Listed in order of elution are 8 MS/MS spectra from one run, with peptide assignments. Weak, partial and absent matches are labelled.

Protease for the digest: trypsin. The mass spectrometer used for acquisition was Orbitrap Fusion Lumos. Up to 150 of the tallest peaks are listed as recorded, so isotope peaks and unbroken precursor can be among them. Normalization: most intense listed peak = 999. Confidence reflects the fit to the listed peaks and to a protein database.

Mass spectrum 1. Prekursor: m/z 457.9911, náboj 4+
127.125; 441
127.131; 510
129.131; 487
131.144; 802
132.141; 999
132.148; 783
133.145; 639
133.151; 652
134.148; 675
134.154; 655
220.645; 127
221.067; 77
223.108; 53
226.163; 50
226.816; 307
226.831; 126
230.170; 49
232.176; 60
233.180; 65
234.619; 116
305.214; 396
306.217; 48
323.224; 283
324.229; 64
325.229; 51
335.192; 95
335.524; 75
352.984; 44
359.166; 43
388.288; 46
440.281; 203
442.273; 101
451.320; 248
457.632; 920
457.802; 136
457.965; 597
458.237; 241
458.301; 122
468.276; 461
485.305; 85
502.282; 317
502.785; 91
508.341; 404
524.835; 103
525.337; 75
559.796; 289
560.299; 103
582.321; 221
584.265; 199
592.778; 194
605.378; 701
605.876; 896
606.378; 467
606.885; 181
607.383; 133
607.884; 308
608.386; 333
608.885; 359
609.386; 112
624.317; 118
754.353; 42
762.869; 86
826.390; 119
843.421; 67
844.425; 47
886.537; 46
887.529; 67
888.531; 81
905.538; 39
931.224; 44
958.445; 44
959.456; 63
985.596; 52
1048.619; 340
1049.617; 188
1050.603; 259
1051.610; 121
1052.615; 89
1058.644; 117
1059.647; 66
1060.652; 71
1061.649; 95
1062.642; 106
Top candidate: [TMTpro]-YNEDSRDHGK[TMTpro]
Estimated probability: 99%
Runners-up: none close
Precursor error: -0.4 ppm | Bonds covered: 7 of 9 | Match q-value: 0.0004
Annotation: reporter = 132.141, reporter = 131.144, reporter = 132.148, reporter = 134.148, reporter = 134.154, reporter = 133.151, reporter = 133.145, reporter = 127.131, reporter = 129.131, b1 = 468.276, reporter = 127.125, y2 = 508.341, whole tag = 305.214, y6^2 = 502.282, y7^2 = 559.796, y1 = 451.320, b2 = 582.321, a1 = 440.281, b7-17^2 = 584.265, b7^2 = 592.778, b4 = 826.390, y8^2 = 624.317, y7^2 13C = 560.299, y6^3 = 335.192, y6^2 13C = 502.785, y6^3 13C = 335.524, y1^2 = 226.163, whole tag 13C = 306.217, internal DSR = 359.166

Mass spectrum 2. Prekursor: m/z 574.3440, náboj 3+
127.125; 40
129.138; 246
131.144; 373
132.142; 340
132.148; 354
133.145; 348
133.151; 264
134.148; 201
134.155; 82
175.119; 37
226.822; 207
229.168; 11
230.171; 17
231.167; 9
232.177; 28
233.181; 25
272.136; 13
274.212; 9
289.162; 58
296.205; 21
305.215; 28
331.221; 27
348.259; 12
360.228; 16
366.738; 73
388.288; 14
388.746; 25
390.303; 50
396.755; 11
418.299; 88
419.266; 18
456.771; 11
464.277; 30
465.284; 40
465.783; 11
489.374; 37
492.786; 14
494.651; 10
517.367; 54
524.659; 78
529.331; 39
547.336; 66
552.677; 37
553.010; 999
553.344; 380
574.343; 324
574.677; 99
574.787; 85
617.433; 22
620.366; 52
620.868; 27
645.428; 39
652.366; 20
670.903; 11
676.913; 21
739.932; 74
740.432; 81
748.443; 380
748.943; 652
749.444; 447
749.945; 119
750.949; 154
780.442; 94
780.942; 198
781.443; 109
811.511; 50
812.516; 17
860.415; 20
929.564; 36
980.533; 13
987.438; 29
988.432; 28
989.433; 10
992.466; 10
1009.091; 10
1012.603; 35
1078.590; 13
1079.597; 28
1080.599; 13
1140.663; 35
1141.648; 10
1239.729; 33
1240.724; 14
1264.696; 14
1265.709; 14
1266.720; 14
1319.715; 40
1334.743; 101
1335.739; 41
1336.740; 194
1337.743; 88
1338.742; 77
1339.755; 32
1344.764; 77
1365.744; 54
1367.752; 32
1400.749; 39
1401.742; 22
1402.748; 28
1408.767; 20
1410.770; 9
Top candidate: [TMTpro]-IVQM[Oxidation]HANK[TMTpro]R
Estimated probability: 80%
Runners-up: [TMTpro]-IVQM[Oxidation]HAK[TMTpro]NR (confidence 10%)
The peaks leave doubt about the order of one residue pair.
Annotation (first sequence): prec-64^3 = 553.010, prec-64^3 13C = 553.344, reporter = 131.144, reporter = 132.148, reporter = 133.145, reporter = 132.142, prec^3 = 574.343, reporter = 133.151, reporter = 129.138, reporter = 134.148, prec^3 13C = 574.677, b1 = 418.299, reporter = 134.155, b2 = 517.367, y8-64^2 = 620.366, a1 = 390.303, y5^2 = 465.284, reporter = 127.125, b3 = 645.428, a2 = 489.374, y1 = 175.119, y5 = 929.564, y6-64 = 1012.603, y7-64 = 1140.663, y8-64 = 1239.729, whole tag = 305.215, y8-64^2 13C = 620.868, a3 = 617.433, y8^2 = 652.366, y8-64 13C = 1240.724, y5-17^2 = 456.771, y5^2 13C = 465.783, y4^2 = 396.755

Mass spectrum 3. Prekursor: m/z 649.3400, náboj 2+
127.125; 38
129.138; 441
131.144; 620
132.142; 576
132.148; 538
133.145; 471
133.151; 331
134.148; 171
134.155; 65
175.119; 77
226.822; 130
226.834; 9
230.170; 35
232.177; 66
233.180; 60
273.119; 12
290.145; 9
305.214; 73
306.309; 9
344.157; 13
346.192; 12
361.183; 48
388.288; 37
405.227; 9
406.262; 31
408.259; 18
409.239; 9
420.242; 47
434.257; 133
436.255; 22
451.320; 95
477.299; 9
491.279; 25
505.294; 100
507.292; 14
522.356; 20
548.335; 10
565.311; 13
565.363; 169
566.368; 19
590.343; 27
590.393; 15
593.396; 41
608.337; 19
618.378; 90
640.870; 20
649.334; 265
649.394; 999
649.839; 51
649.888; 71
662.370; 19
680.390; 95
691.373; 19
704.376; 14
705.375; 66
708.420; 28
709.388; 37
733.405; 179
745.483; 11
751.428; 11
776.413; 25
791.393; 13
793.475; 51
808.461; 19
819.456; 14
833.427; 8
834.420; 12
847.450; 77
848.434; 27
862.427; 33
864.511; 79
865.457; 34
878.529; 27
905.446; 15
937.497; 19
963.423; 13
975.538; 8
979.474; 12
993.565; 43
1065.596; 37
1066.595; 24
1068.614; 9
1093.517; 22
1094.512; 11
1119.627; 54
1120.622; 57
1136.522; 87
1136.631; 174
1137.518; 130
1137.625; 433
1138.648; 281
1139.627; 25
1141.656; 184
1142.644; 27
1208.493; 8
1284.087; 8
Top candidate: [TMTpro]-MATTVEADR
Estimated probability: 90%
Runners-up: none close
Precursor error: -1.1 ppm | Bonds covered: 8 of 8 | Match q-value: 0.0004
Annotation: reporter = 131.144, reporter = 132.142, reporter = 132.148, reporter = 133.145, reporter = 129.138, reporter = 133.151, reporter = 134.148, y1 = 175.119, whole tag = 305.214, reporter = 134.155, y3 = 361.183, reporter = 127.125, b4 = 709.388, y8 = 862.427, b1 = 436.255, b5 = 808.461, b4-18 = 691.373, b6 = 937.497, b3 = 608.337, a1 = 408.259, b2 = 507.292, y7 = 791.393, y3-17 = 344.157, y2-17 = 273.119, y2 = 290.145

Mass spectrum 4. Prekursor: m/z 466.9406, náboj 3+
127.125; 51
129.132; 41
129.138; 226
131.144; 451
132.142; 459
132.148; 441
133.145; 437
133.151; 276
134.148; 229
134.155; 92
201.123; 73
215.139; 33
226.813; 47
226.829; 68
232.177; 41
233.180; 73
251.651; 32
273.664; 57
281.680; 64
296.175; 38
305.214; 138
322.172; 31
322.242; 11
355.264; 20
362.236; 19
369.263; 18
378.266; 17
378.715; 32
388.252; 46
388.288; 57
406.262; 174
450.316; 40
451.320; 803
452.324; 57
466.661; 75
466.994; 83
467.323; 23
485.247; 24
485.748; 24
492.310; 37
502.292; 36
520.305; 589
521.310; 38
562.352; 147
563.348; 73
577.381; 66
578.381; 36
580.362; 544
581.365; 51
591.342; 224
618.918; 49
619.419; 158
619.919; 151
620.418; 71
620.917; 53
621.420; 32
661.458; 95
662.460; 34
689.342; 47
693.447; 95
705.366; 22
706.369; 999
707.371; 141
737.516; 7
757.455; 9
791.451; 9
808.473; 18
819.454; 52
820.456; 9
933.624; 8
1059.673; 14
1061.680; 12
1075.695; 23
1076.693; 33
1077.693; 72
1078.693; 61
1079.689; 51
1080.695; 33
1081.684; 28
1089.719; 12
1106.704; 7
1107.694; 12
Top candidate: [TMTpro]-TNADLEK[TMTpro]
Estimated probability: 99%
Runners-up: none close
Precursor error: -0.8 ppm | Bonds covered: 6 of 6 | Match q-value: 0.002
Annotation: b4 = 706.369, y1 = 451.320, b2 = 520.305, y2 = 580.362, reporter = 132.142, reporter = 131.144, reporter = 132.148, reporter = 133.145, reporter = 133.151, reporter = 134.148, reporter = 129.138, b3 = 591.342, b1 = 406.262, y2-18 = 562.352, b4 13C = 707.371, whole tag = 305.214, y3 = 693.447, reporter = 134.155, a3 = 563.348, y2-18^2 = 281.680, y1 13C = 452.324, b5 = 819.454, y2 13C = 581.365, reporter = 127.125, b4-17 = 689.342, reporter = 129.132, b2 13C = 521.310, a2 = 492.310, b2-18 = 502.292, y4 = 808.473, a1 = 378.266, b5 13C = 820.456, y4-17 = 791.451

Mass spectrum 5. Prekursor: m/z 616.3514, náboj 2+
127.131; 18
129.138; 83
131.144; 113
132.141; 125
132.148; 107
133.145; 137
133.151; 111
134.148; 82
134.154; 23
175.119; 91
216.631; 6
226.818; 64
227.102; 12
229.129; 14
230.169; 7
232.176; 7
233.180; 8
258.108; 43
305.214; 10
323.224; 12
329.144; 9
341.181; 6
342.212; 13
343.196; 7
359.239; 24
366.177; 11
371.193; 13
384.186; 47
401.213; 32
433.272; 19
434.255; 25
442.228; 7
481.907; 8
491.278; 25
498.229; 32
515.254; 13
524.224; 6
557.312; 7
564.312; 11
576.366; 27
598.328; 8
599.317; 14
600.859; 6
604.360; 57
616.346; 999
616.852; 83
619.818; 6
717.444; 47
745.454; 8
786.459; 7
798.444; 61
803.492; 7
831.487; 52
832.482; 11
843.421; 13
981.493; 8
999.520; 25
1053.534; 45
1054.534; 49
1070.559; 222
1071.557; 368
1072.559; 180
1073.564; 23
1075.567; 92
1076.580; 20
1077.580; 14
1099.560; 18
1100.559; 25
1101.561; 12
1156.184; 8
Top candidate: [TMTpro]-EGLINPER
Estimated probability: 99%
Runners-up: none close
Precursor error: -0.8 ppm | Bonds covered: 6 of 7 | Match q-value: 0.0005
Annotation: prec^2 = 616.346, reporter = 133.145, reporter = 132.141, reporter = 131.144, reporter = 133.151, reporter = 132.148, y1 = 175.119, reporter = 129.138, prec^2 13C = 616.852, reporter = 134.148, y7 = 798.444, b3 = 604.360, b5 = 831.487, b4 = 717.444, y3-17 = 384.186, y3 = 401.213, y4-17 = 498.229, a3 = 576.366, b1 = 434.255, b2 = 491.278, reporter = 134.154, reporter = 127.131, y4 = 515.254, whole tag = 305.214, a5 = 803.492

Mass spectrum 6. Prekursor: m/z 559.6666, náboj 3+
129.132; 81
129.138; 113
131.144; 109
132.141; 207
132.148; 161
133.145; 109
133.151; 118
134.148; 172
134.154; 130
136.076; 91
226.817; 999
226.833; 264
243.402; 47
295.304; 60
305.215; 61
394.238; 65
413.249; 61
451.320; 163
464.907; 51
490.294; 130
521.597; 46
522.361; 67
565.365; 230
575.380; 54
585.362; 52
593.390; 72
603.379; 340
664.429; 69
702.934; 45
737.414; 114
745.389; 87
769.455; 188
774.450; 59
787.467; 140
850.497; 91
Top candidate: [TMTpro]-FGVEIYAAAK[TMTpro]
Estimated probability: 99%
Runners-up: none close
Precursor error: -0.9 ppm | Bonds covered: 6 of 9 | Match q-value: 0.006
Annotation: reporter = 132.141, reporter = 134.148, y1 = 451.320, reporter = 132.148, reporter = 134.154, reporter = 133.151, b4 = 737.414, reporter = 129.138, reporter = 133.145, reporter = 131.144, b5 = 850.497, Y immonium = 136.076, reporter = 129.132, y3 = 593.390, y4 = 664.429, y2 = 522.361, whole tag = 305.215, y3-18 = 575.380

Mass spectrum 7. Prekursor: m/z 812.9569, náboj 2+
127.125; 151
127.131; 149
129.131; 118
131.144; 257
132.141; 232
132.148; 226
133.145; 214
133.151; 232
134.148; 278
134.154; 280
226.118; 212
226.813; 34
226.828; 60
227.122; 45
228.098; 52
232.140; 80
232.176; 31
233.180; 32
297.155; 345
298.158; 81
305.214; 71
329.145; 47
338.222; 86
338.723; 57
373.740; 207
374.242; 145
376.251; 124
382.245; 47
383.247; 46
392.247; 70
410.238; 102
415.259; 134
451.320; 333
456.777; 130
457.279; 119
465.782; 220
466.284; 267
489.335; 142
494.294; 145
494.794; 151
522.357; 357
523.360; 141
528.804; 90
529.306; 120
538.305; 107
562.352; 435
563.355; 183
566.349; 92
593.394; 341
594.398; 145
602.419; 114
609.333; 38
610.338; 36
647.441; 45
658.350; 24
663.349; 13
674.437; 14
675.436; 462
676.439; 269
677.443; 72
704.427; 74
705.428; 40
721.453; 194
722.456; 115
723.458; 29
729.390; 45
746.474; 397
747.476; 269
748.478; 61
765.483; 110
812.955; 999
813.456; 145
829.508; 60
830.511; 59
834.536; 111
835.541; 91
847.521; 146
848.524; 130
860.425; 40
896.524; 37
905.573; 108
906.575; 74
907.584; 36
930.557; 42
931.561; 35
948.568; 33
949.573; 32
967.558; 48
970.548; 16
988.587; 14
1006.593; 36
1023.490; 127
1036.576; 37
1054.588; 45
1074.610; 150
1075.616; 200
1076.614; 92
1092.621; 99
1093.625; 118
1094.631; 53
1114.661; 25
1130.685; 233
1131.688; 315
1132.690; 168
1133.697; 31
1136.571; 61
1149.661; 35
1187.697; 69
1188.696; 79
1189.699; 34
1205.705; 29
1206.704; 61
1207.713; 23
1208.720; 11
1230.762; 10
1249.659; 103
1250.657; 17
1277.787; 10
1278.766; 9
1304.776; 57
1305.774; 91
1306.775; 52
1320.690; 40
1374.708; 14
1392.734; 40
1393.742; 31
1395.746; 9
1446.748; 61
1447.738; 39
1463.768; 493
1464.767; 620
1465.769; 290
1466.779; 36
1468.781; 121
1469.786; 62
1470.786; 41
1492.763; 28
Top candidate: [TMTpro]-ALIYMASLPEGR
Estimated probability: 90%
Runners-up: none close
Precursor error: +0.8 ppm | Bonds covered: 8 of 11 | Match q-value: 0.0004
Annotation: prec^2 = 812.955, reporter = 134.154, reporter = 134.148, reporter = 131.144, reporter = 132.141, reporter = 133.151, reporter = 132.148, reporter = 133.145, reporter = 127.125, reporter = 127.131, prec^2 13C = 813.456, b2 = 489.335, y9 = 1023.490, b1 = 376.251, reporter = 129.131, b3 = 602.419, b4 = 765.483, y11 = 1249.659, y2 = 232.140, whole tag = 305.214, y10 = 1136.571, b6 = 967.558, b7 = 1054.588, y7 = 729.390, y8 = 860.425, b5 = 896.524, b7-18 = 1036.576, b8-18 = 1149.661, y6 = 658.350, y11 13C = 1250.657
Probably co-isolated: [TMTpro]-SVAIATTGSLVPQALQAAK[TMTpro] (3+, m/z 812.16): y1 = 451.320, y2 = 522.357, b3 = 562.352, y3 = 593.394, b4 = 675.436, y4 = 721.453, b5 = 746.474, y5 = 834.536, b6 = 847.521, y6 = 905.573, b7 = 948.568, b9 = 1092.621, y8 = 1130.685, b10 = 1205.705, b11 = 1304.776

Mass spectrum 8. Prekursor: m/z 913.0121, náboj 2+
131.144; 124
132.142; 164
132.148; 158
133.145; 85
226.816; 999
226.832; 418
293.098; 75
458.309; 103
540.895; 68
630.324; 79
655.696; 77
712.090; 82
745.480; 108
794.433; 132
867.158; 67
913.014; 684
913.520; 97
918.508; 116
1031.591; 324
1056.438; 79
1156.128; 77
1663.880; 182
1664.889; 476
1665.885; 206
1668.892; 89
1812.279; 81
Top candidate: [TMTpro]-NIFDLPFSEGLIR
Estimated probability: 90%
Runners-up: none close
Precursor error: -0.5 ppm | Bonds covered: 3 of 12 | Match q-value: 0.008
Annotation: prec^2 = 913.014, y9 = 1031.591, reporter = 132.142, reporter = 132.148, b4 = 794.433, reporter = 131.144, y8 = 918.508, y4 = 458.309, prec^2 13C = 913.520, reporter = 133.145